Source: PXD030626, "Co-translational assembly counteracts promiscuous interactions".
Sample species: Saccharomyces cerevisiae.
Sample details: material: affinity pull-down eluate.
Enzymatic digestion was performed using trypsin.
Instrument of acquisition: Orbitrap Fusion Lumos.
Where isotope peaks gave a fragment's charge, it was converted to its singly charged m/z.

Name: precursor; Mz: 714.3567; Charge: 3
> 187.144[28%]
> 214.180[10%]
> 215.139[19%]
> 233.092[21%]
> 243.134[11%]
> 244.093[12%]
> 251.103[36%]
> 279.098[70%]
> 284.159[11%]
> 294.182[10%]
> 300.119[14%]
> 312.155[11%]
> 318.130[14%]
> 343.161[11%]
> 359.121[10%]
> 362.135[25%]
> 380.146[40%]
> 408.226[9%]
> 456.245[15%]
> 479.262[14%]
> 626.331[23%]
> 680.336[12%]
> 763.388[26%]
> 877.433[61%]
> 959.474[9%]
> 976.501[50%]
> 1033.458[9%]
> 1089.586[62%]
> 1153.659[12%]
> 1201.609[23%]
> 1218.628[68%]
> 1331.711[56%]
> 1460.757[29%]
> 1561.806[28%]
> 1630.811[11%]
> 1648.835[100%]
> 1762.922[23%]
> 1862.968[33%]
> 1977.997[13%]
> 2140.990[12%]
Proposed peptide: YDTLSTELELVNHFANFK, probability 99%
Mods: none
Elemental formula: C98H145N23O31
Calculated monoisotopic mass: 2140.0477 Da
Error: +0.3 ppm
Share of listed intensity explained: 85%
Cleavages seen: 16 of 17
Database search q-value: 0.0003
Source protein: AMP deaminase (AMD1, P15274)
Position in protein: 787-804
Protein's organism: Saccharomyces cerevisiae
Neutral mass: 2140.048 Da
Stretches of unproven order: F17-K18
Peak assignments:
  1648.835 y14
  279.098 b2
  1218.628 y10
  1089.586 y9
  877.433 y7
  1331.711 y11
  976.501 y8
  380.146 b3
  251.103 a2
  1862.968 y16
  1460.757 y12
  187.144 TL-CO internal
  1561.806 y13
  763.388 y6
  362.135 b3-H2O
  626.331 y5
  1201.609 y10-NH3
  215.139 TL internal
  456.245 ELVN internal
  300.119 STE-H2O internal
  318.130 STE internal
  479.262 y4
  1977.997 y17
  1630.811 y14-H2O
  243.134 EL internal
  294.182 y2
  959.474 y8-NH3
  408.226 y3